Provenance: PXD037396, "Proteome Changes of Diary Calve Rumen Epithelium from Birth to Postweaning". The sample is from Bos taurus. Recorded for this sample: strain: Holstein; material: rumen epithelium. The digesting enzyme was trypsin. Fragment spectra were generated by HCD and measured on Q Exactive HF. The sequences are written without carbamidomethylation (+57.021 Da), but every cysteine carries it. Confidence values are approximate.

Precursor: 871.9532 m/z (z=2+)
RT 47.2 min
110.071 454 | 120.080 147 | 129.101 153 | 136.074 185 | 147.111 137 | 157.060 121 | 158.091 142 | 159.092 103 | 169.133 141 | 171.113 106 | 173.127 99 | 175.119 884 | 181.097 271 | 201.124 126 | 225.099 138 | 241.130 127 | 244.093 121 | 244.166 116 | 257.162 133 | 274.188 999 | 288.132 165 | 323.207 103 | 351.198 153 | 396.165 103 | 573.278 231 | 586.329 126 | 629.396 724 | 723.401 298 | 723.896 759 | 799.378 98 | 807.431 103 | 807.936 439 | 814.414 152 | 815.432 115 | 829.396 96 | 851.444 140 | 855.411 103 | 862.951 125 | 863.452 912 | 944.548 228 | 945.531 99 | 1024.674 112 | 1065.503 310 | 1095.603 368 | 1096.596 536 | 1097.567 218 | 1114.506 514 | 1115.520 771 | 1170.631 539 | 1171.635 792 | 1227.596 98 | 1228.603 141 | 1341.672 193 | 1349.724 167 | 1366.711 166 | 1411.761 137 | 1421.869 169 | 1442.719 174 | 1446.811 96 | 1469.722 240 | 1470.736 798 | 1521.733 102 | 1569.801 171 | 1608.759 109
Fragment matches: 158.091 y1-NH3; 159.092 Imm-W; 175.119 y1; 257.162 y2-NH3; 274.188 y2; 288.132 a2; 573.278 b4; 629.396 y5; 799.378 b6; 807.431 y13++; 862.951 p-H2O++; 863.452 p-NH3++; 944.548 y8; 1114.506 b9; 1170.631 y10; 1227.596 b10; 1228.603 b10 isotope; 1469.722 b12
Peptide call: EWTRPESLDLLEVR, probability 0.99
PTMs: none | Monoisotopic mass: 1741.8999 Da | Intensity explained: 38% | Neutral mass: 1741.892 Da